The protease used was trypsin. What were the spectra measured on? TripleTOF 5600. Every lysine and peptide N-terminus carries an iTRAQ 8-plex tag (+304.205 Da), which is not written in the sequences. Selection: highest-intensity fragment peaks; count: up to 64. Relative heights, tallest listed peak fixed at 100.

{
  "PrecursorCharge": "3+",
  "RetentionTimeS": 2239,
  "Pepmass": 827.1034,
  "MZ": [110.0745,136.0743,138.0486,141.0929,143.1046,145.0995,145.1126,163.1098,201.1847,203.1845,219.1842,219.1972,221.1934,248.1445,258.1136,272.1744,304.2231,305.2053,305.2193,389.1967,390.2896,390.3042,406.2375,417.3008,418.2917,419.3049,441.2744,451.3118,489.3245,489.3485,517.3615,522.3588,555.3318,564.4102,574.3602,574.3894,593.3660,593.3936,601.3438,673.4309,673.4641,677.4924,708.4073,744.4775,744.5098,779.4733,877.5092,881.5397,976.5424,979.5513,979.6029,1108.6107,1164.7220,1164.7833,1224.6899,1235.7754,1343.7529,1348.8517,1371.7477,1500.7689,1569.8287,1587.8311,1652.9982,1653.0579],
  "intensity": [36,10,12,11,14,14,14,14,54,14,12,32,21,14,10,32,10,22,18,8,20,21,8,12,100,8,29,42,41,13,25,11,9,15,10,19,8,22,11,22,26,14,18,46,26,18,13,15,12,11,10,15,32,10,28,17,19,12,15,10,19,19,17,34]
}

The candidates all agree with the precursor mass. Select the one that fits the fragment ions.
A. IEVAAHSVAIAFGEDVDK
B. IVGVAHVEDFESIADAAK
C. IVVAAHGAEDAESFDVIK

It is B, IVGVAHVEDFESIADAAK. Ion matches (b and y): 2 for A, 16 for B and 4 for C.

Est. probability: 0.99
Peak identities: {"418.2917": "b1", "744.4775": "b5", "451.3118": "y1", "441.2744": "b6^2", "1224.6899": "b9", "673.4641": "b4", "517.3615": "b2", "593.3936": "y3", "390.3042": "a1", "1569.8287": "b12-H2O", "1343.7529": "a10", "1587.8311": "b12", "574.3894": "b3", "708.4073": "y4", "1108.6107": "y8", "881.5397": "b6", "1371.7477": "b10", "522.3588": "y2", "979.5513": "y7", "1500.7689": "b11", "555.3318": "b8^2"}